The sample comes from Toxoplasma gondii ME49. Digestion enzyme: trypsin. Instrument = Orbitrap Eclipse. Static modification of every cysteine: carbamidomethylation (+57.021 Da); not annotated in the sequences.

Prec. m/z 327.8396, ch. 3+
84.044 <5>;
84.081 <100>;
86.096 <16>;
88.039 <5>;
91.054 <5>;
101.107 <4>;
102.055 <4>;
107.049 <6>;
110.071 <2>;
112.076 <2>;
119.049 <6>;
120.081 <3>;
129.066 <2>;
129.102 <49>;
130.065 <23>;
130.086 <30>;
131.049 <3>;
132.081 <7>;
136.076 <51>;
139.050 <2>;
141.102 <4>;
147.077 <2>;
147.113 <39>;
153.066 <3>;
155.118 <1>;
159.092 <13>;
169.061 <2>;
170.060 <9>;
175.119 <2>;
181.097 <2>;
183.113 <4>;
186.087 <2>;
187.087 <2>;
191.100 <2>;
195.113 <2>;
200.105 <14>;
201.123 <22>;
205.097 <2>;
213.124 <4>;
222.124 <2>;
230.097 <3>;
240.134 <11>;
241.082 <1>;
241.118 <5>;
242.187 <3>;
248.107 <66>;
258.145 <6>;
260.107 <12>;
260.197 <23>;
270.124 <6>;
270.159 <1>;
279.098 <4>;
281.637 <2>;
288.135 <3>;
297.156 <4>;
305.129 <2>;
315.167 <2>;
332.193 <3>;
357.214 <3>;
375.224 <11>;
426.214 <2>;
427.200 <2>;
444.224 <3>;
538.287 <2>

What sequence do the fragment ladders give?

The precursor has m/z 327.8396 and charge 3+, which gives a neutral mass of 980.497 Da.

Reading the y ions from the C-terminus, with water plus a proton (19.018) as the start:
y1 147.113: +128.095 = K
y2 260.197: +113.084 = L/I
y3 375.224: +115.027 = D
y4 538.287: +163.063 = Y
How far from the last y ion to MH+? 443.22 = residues not identified by this step

Start at 1.007 (a proton) and follow the b series from the N-terminus:
b2 258.145: +257.138 = possibly E + K, or R + T (order not shown)
b3 444.224: +186.079 = W

These singly charged ions give only part of the sequence: (257.138 Da)WYDLK. Each L may be isoleucine.

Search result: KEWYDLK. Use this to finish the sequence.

- KE: calculated 257.138, observed 257.138
Total: 980.497 Da calculated, 980.497 Da from the precursor.

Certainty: 99%
Annotated peaks: immonium E-H2O at 84.044, immonium K-NH3 at 84.081, immonium L/I at 86.096, immonium D at 88.039, a1 at 101.107, immonium E at 102.055, y1-H2O at 129.102, y1-NH3 at 130.086, immonium Y at 136.076, y1 at 147.113, immonium W at 159.092, b2-H2O at 240.134, b2-NH3 at 241.118, y2-H2O at 242.187, b2 at 258.145, y2 at 260.197, y3-H2O at 357.214, y3 at 375.224, b3-H2O at 426.214, b3-NH3 at 427.200, b3 at 444.224, y4 at 538.287